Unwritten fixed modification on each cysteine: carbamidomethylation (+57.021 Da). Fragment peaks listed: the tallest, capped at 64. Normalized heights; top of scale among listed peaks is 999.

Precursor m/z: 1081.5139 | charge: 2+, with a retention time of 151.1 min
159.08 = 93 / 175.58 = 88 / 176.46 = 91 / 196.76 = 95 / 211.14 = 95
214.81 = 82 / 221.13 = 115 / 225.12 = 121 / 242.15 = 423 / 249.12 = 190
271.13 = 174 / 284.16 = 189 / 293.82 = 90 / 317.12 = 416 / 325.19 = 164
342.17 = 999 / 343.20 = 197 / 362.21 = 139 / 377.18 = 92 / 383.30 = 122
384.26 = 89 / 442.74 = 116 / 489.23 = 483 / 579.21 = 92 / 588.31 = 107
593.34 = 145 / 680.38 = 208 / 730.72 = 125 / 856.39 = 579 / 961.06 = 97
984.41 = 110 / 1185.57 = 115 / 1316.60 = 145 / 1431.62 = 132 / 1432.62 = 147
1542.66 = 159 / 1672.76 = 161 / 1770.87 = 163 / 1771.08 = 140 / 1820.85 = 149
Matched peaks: 593.34 y4+, 680.38 y5+ +S, 1316.60 y10+, 1431.62 y11+ +D, 1672.76 y13+ +LQ, 242.15 b2+ +LQ, 343.20 b3+ +T, 1542.66 y12-NH3+, 225.12 b2-NH3+, 325.19 b3-H2O+, 362.21 TFL internal, 377.18 QTF internal, 1432.62 y11+ iso1
Suggested sequence: LQTFLQDMDDFQSWLFK
Confidence in the match: confident
Mods: none | Chemical formula: C101H144N22O29S | Error: -2.7 ppm | Matched intensity: 30% | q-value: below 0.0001 | Precursor neutral mass: 2161.013 Da | Stretches of unproven order: L1-Q2, L5-Q6, M8-Q12, W14-K17

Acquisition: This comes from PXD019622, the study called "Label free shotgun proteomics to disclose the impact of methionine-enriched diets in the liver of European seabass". organism=Dicentrarchus labrax. Recorded for this sample: material: liver; time: 85 days of feeding. The digest was prepared with trypsin. Spectra from Q Exactive.